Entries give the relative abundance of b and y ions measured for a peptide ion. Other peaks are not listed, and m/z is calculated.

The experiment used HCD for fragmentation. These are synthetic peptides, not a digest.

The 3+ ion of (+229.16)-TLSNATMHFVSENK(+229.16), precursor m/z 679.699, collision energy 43
1) 331.22,23.0 (b1)
2) 376.28,27.0 (y1)
3) 444.30,25.0 (b2)
4) 490.32,38.0 (y2)
5) 531.33,23.0 (b3)
6) 543.28,6.0 (b8^2+)
7) 619.36,19.0 (y3)
8) 645.38,53.0 (b4)
9) 706.39,65.0 (y4)
10) 716.41,67.0 (b5)
11) 805.46,38.0 (y5)
12) 817.46,100.0 (b6)
13) 948.50,58.0 (b7)
14) 952.53,18.0 (y6)

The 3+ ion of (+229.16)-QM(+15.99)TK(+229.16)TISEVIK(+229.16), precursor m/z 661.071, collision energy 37
1) 358.23,42.6 (b1)
2) 376.28,75.9 (y1)
3) 482.29,5.6 (b4^2+)
4) 489.36,50.0 (y2)
5) 532.81,14.8 (b5^2+)
6) 588.43,37.0 (y3)
7) 589.35,14.8 (b6^2+)
8) 632.87,7.4 (b7^2+)
9) 688.45,100.0 (y8^2+)
10) 697.39,37.0 (b8^2+)
11) 717.47,20.4 (y4)
12) 738.97,24.1 (y9^2+)
13) 746.93,9.3 (b9^2+)
14) 803.47,9.3 (b10^2+)
15) 804.50,68.5 (y5)
16) 917.59,29.6 (y6)
17) 1018.63,14.8 (y7)

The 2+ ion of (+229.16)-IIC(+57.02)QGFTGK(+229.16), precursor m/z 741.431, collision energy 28
1) 343.25,100.0 (b1)
2) 376.28,31.0 (y1)
3) 433.30,35.0 (y2)
4) 456.34,74.0 (b2)
5) 534.34,24.0 (y3)
6) 616.37,24.0 (b3)
7) 681.41,16.0 (y4)
8) 738.43,54.0 (y5)
9) 744.43,35.0 (b4)
10) 801.45,15.0 (b5)
11) 866.49,27.0 (y6)
12) 948.52,20.0 (b6)
13) 1026.52,64.0 (y7)
14) 1049.57,18.0 (b7)
15) 1139.61,84.0 (y8)

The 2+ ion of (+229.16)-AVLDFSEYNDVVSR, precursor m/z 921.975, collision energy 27
1) 175.12,21.0 (y1)
2) 262.15,9.0 (y2)
3) 301.21,52.0 (b1)
4) 361.22,8.0 (y3)
5) 400.28,61.0 (b2)
6) 460.29,80.0 (y4)
7) 513.36,35.0 (b3)
8) 575.31,5.0 (y5)
9) 628.39,100.0 (b4)
10) 689.36,5.0 (y6)
11) 775.46,15.0 (b5)
12) 852.42,16.0 (y7)
13) 862.49,7.0 (b6)
14) 981.46,4.0 (y8)
15) 991.53,17.0 (b7)
16) 1068.50,10.0 (y9)
17) 1215.56,36.0 (y10)
18) 1330.59,11.0 (y11)
19) 1383.66,17.0 (b10)
20) 1443.68,11.0 (y12)
21) 1482.73,3.0 (b11)
22) 1542.74,6.0 (y13)
23) 1581.80,2.0 (b12)

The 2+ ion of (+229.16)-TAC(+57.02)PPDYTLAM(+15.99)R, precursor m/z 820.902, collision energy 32
1) 175.12,40.7 (y1)
2) 331.22,33.3 (b1)
3) 402.26,44.4 (b2)
4) 540.26,7.4 (y9^2+)
5) 562.29,100.0 (b3)
6) 659.34,7.4 (b4)
7) 770.39,25.9 (y6)
8) 871.42,66.7 (b6)
9) 982.47,3.7 (y8)
10) 1034.48,11.1 (b7)
11) 1079.52,29.6 (y9)
12) 1135.53,18.5 (b8)
13) 1239.55,7.4 (y10)
14) 1248.61,11.1 (b9)
15) 1310.59,7.4 (y11)
16) 1319.65,11.1 (b10)
17) 1466.69,7.4 (b11)

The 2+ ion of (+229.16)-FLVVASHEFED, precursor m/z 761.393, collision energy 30
1) 263.09,2.0 (y2)
2) 377.24,4.0 (b1)
3) 410.16,2.0 (y3)
4) 490.32,5.0 (b2)
5) 492.30,27.0 (b7^2+)
6) 539.20,1.0 (y4)
7) 556.82,100.0 (b8^2+)
8) 589.39,10.0 (b3)
9) 630.35,30.0 (b9^2+)
10) 676.26,5.0 (y5)
11) 688.46,13.0 (b4)
12) 694.87,32.0 (b10^2+)
13) 759.50,15.0 (b5)
14) 763.29,3.0 (y6)
15) 834.33,2.0 (y7)
16) 846.53,32.0 (b6)
17) 983.59,2.0 (b7)
18) 1112.63,2.0 (b8)

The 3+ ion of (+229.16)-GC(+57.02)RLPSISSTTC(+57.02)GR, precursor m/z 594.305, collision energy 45
1) 175.12,100.0 (y1)
2) 232.14,21.9 (y2)
3) 287.19,26.8 (b1)
4) 302.17,62.2 (b3^2+)
5) 341.15,9.8 (y6^2+)
6) 358.71,7.3 (b4^2+)
7) 392.17,17.1 (y3)
8) 407.23,4.9 (b5^2+)
9) 447.22,46.3 (b2)
10) 450.75,26.8 (b6^2+)
11) 493.22,20.7 (y4)
12) 507.29,11.0 (b7^2+)
13) 550.81,20.7 (b8^2+)
14) 594.32,17.1 (b9^2+)
15) 603.32,11.0 (b3)
16) 644.85,4.9 (b10^2+)
17) 681.30,25.6 (y6)
18) 695.37,3.7 (b11^2+)
19) 716.41,3.7 (b4)
20) 768.33,70.8 (y7)
21) 803.90,3.7 (b13^2+)
22) 881.41,18.3 (y8)
23) 900.49,4.9 (b6)
24) 968.45,28.1 (y9)
25) 1065.50,70.8 (y10)
26) 1178.58,11.0 (y11)

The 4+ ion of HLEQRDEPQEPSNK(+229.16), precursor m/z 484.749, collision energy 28
1) 245.66,2.0 (y2^2+)
2) 251.15,11.0 (b2)
3) 337.71,44.0 (y4^2+)
4) 376.28,24.0 (y1)
5) 380.19,1.0 (b3)
6) 390.19,4.0 (b6^2+)
7) 421.53,3.0 (b10^3+)
8) 454.71,32.0 (b7^2+)
9) 490.32,35.0 (y2)
10) 503.24,14.0 (b8^2+)
11) 567.27,64.0 (b9^2+)
12) 577.35,25.0 (y3)
13) 631.79,100.0 (b10^2+)
14) 674.40,23.0 (y4)
15) 723.83,3.0 (b12^2+)
16) 779.38,1.0 (b6)
17) 908.42,4.0 (b7)